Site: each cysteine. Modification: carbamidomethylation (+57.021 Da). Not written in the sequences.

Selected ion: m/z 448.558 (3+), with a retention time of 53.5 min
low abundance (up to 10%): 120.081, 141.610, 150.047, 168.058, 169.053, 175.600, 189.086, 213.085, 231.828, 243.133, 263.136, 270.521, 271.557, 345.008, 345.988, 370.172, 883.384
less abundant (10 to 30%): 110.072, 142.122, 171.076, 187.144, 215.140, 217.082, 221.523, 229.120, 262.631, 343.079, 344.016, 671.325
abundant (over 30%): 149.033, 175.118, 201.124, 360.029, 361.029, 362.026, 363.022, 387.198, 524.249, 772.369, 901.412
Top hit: ITDIETFHPDR (99%)
Mods: none
Molecular formula: C59H90N16O20
Theoretical neutral mass: 1342.6517 Da
Share of listed intensity explained: 40%
Cleavages seen: 7 of 10
Taxon: Streptococcus pneumoniae
Precursor neutral mass: 1342.652 Da
Matched peaks:
- 175.118: y1
- 387.198: y3
- 524.249: y4
- 262.631: y4(2+)
- 671.325: y5
- 772.369: y6
- 901.412: y7
- 215.140: b2
- 370.172: y3-17
- 187.144: a2
- 110.072: imm H
- 120.081: imm F

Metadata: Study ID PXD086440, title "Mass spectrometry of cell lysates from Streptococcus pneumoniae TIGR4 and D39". Species listed for the study: Streptococcus pneumoniae TIGR4 and Streptococcus pneumoniae D39. Recorded for this sample: strain: TIGR4; genotype: wild type; material: cell lysate; extract: size-exclusion fractions 4-5, >10 kDa, SDS-PAGE band. Proteolysis: trypsin. The instrument in this experiment was Q Exactive HF.